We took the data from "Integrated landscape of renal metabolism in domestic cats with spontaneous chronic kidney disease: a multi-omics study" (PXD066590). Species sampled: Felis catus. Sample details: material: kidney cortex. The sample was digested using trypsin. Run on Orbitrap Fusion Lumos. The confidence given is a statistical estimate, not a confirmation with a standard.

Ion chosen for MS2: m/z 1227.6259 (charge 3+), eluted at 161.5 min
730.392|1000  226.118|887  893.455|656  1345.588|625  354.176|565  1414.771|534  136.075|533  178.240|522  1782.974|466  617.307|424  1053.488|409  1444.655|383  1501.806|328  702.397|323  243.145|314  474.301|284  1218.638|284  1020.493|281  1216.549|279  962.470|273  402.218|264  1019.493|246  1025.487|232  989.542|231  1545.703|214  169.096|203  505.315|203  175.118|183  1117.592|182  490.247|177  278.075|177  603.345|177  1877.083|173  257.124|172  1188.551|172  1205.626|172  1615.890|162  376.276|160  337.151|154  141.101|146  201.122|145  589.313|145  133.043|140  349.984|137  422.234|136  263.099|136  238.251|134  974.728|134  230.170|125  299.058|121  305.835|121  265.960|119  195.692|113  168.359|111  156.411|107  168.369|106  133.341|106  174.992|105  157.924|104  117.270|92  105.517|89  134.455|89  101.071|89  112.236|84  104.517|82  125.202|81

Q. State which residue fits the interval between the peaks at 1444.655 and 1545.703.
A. Subtraction gives 101.048, which matches the residue mass of threonine (T) (101.048).

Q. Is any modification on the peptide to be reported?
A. Yes. Mods: a TMT 6/10/11-plex tag on the N-terminus, carbamidomethylation on C7 and carbamidomethylation on C23.

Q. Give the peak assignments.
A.
ion	m/z
y1	175.118
y4	474.301
y5	603.345
y8	989.542
y9	1117.592
y10	1218.638
y12	1414.771
y13	1501.806
y16	1782.974
b2	402.218
b4	617.307
b5	730.392
b6	893.455
b7	1053.488
b8	1216.549
b9	1345.588
b10	1444.655
b11	1545.703
a4	589.313
a5	702.397
a7	1025.487
a8	1188.551
internal PA-CO	141.101
internal PA	169.096
internal VT	201.122
internal PQ	226.118
internal QQ	257.124
internal PQQ	354.176
imm Q	101.071
imm C(cam)	133.043
imm Y	136.075
whole tag	230.170

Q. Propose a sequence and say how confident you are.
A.
1. [TMT6plex]-GDSQLYC[Carbamidomethyl]YEVTPQQPALSPVTQC[Carbamidomethyl]LLESVLR | very strong

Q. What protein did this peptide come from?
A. Coronin (LOC101093982, A0ABI7WHQ9), residues 281 to 310.